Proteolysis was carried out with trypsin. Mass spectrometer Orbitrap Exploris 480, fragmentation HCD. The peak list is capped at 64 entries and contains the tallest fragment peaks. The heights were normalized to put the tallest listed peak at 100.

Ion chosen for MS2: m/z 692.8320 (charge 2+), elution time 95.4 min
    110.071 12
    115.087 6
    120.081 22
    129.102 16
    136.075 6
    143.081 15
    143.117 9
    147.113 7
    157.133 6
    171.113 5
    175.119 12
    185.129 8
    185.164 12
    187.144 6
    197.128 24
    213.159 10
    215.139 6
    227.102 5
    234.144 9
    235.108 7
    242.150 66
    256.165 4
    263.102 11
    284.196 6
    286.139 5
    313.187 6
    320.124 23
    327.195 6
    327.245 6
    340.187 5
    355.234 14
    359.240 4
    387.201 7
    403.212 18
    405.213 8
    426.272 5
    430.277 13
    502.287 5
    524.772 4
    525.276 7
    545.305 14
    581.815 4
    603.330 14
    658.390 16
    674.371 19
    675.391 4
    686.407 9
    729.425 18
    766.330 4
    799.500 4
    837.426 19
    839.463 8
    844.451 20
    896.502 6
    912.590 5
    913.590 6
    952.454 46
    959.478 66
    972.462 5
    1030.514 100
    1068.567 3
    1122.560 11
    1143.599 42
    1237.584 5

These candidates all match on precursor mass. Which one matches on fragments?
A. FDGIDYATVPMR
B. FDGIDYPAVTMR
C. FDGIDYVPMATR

The answer is A. Per candidate, the matched b and y ions number 10 for A, 8 for B and 8 for C.

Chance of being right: 99%
Peak labels: 952.454 [y8], 320.124 [b3], 120.081 [immonium F], 674.371 [y6], 837.426 [y7], 403.212 [y3], 603.330 [y5], 175.119 [y1], 1122.560 [y10], 263.102 [b2], 235.108 [a2], 136.075 [immonium Y], 1237.584 [y11], 286.139 [int(DGI)]
Probable co-eluting peptide: AAVLADDALDAAIR [z=2] - 143.081 [b2], 242.150 [b3], 355.234 [b4], 359.240 [y3], 426.272 [b5], 430.277 [y4], 545.305 [y5], 658.390 [y6], 729.425 [y7], 844.451 [y8], 959.478 [y9], 1030.514 [y10], 1143.599 [y11]